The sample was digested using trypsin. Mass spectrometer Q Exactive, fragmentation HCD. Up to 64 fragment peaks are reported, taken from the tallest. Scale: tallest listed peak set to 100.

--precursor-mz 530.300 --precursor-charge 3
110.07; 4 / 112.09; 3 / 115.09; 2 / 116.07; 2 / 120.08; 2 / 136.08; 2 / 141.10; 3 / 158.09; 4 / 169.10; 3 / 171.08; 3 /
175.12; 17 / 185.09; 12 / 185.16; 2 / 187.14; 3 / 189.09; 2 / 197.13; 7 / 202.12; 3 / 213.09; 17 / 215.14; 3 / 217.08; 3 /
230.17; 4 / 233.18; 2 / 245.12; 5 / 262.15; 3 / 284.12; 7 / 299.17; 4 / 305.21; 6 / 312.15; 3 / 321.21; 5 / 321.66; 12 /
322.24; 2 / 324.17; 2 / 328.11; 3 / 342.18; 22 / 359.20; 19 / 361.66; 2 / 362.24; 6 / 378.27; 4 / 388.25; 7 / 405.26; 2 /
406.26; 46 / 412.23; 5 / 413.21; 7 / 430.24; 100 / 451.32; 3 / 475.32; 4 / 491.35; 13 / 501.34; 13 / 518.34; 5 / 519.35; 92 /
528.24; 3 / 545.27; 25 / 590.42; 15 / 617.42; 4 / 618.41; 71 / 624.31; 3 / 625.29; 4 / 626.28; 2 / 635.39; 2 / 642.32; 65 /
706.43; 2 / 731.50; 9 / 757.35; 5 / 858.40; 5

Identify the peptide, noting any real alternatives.
(+304.21)-TLVLTDPDAPSR [almost certain]

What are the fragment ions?
430.24 -> y4, 519.35 -> b2, 618.41 -> b3, 642.32 -> y6, 406.26 -> b1, 545.27 -> y5, 342.18 -> y3-NH3, 359.20 -> y3, 213.09 -> DP internal, 175.12 -> y1, 590.42 -> a3, 501.34 -> b2-H2O, 491.35 -> a2, 185.09 -> PS internal, 321.66 -> y6^2, 731.50 -> b4, 413.21 -> y4-NH3, 284.12 -> PDA internal, 197.13 -> LT-H2O internal, 305.21 -> intact tag, 858.40 -> y8, 757.35 -> y7, 245.12 -> y2-NH3, 412.23 -> y4-H2O, 625.29 -> y6-NH3, 378.27 -> a1, 158.09 -> y1-NH3, 112.09 -> immonium R-NH3, 328.11 -> DPD internal, 141.10 -> AP-CO internal, 528.24 -> y5-NH3, 215.14 -> LT internal, 262.15 -> y2, 624.31 -> y6-H2O, 169.10 -> AP internal, 217.08 -> TD internal, 187.14 -> LT-CO internal, 189.09 -> TD-CO internal

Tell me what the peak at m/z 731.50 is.
At m/z 731.50 the ion is b4, which denotes the first 4 residues (TLVL), charge 1+.